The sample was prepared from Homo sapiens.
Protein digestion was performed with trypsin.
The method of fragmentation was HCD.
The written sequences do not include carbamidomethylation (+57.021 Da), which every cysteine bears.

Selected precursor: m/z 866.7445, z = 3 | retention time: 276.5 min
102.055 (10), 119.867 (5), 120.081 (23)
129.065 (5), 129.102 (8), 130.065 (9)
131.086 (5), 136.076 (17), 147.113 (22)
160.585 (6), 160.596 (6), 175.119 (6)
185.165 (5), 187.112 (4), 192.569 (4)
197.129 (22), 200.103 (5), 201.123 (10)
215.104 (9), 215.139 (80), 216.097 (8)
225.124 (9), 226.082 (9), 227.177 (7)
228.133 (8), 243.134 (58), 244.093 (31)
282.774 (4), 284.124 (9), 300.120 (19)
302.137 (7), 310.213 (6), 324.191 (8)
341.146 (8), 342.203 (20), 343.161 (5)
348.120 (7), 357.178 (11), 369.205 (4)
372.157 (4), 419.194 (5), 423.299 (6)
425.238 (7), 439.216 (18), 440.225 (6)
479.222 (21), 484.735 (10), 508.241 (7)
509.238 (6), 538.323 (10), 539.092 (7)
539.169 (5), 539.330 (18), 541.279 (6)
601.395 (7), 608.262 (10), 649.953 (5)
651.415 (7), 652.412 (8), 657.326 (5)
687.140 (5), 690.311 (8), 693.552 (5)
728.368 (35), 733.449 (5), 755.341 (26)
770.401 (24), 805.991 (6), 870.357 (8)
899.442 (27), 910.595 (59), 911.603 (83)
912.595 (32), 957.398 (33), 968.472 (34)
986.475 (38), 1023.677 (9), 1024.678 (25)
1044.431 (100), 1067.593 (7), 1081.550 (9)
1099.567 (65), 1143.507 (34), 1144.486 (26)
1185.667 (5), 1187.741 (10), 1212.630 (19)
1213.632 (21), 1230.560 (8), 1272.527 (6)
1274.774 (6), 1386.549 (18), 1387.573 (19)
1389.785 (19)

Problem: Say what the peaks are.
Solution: 147.113 = y1 +K | 479.222 = y4 +NSM | 608.262 = y5 +E | 755.341 = y6 +F | 870.357 = y7 +D | 957.398 = y8 +S | 1044.431 = y9 +S | 1143.507 = y10 +V | 1272.527 = y11 +E | 657.326 = b5 | 770.401 = b6 +L | 899.442 = b7 +E | 986.475 = b8 +S | 1099.567 = b9 +L | 1212.630 = b10 +I | 728.368 = b12++ +NE | 129.102 = y1-H2O | 968.472 = b8-H2O | 484.735 = b8-H2O++ | 1081.550 = b9-H2O | 541.279 = b9-H2O++ | 102.055 = a1 | 343.161 = internal NEV | 357.178 = internal INE | 120.081 = immonium F | 1213.632 = b10 13C

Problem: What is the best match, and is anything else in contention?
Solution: EREELLESLINEVSSDFENSMK (very strong)

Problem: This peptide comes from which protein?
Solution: Dynein axonemal heavy chain 12 (DNAH12, Q6ZR08), residues 132 to 153.

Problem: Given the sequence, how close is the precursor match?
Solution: -1.9 ppm, based on a calculated m/z of 866.7462.

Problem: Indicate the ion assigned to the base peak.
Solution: m/z 1044.431 is assigned as y9, that is, the last 9 residues (SSDFENSMK), charge 1+.